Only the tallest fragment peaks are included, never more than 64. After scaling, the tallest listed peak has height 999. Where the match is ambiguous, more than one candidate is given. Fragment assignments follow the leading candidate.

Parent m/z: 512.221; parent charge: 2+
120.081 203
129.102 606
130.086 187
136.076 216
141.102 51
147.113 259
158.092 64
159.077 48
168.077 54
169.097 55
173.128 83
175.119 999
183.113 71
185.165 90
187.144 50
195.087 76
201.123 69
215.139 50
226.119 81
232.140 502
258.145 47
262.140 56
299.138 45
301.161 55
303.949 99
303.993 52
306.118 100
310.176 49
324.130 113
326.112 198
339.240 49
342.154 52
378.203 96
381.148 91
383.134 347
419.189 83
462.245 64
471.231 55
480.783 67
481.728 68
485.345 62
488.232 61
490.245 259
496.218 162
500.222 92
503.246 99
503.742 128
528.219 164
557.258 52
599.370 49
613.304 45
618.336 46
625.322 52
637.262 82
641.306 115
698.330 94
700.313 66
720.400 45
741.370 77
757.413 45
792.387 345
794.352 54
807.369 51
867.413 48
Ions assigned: 175.119 is y(1) +R, 326.112 is y(2) +C[Trioxidation], 383.134 is y(3) +G, 496.218 is y(4) +I, 700.313 is y(6) +GF, 419.189 is y(7) 2+ +H, 324.130 is b(3) +GEH, 381.148 is b(4) +G, 528.219 is b(5) +F, 641.306 is b(6) +I, 698.330 is b(7) +G, 158.092 is y(1)-NH3, 306.118 is b(3)-H2O, 159.077 is a(2), 500.222 is a(5), 613.304 is a(6), 342.154 is int HGF, 120.081 is Imm-F
Candidate peptides:
1. GEHGFIGC[Trioxidation]R 90%
Mods: trioxidation on C8
Elemental formula: C41H62N14O15S
Intensity explained: 38%
Measured neutral mass: 1022.427 Da

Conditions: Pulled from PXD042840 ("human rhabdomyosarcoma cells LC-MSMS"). The sample analysed here came from Homo sapiens. Sample conditions: strain: RD cell line; EV-A71 strain H; material: cells; medium: DMEM with 2% FBS; treatment: EV-A71 infection + Pien Tze Huang; dose: 20 µg/mL Pien Tze Huang; MOI 0.01; time: 24 h. Protease for the digest: trypsin. The fragmentation method was HCD, and the measurements were made on Q Exactive HF.